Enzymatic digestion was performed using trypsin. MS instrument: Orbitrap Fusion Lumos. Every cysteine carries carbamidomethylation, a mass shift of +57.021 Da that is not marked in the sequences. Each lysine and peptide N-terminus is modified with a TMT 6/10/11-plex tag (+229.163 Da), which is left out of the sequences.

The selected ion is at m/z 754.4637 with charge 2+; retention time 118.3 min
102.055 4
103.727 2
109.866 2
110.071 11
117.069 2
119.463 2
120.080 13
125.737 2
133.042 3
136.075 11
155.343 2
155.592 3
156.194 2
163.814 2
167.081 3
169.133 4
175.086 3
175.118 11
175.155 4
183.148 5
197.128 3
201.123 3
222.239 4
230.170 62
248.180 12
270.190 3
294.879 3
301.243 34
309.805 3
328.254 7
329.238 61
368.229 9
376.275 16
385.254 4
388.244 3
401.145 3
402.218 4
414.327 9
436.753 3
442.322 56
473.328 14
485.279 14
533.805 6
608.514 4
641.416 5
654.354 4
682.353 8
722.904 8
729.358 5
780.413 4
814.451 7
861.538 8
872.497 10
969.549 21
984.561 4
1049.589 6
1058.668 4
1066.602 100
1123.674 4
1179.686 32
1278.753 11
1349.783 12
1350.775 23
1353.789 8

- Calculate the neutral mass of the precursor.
  Multiplying (m/z − 1.00728) by 2 gives a neutral mass of 1506.913 Da.

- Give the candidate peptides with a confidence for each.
  VLPPPAGYVPIR (99%)

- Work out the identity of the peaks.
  {"136.08": "imm(Y)", "169.13": "int VP-CO", "175.12": "y1", "197.13": "int VP", "230.17": "whole tag", "270.19": "y2-H2O", "301.24": "a1", "329.24": "b1", "368.23": "y3-NH3", "385.25": "y3", "414.33": "a2", "436.75": "y8^2", "442.32": "b2", "485.28": "y9^2", "533.81": "y10^2", "861.54": "b7", "872.50": "y8", "969.55": "y9", "1066.60": "y10", "1123.67": "b9", "1179.69": "y11"}

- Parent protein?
  Splicing factor 3b subunit 1 (SF3B1, A0ABI7YAB4), residues 428 to 439.

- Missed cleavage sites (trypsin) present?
  There are none.

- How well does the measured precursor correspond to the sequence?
  Taking 754.4635 as the calculated m/z, the error equals +0.2 ppm.

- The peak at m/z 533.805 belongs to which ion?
  The ion at m/z 533.805 is y10^2, corresponding to the last 10 residues (PPPAGYVPIR), charge 2+.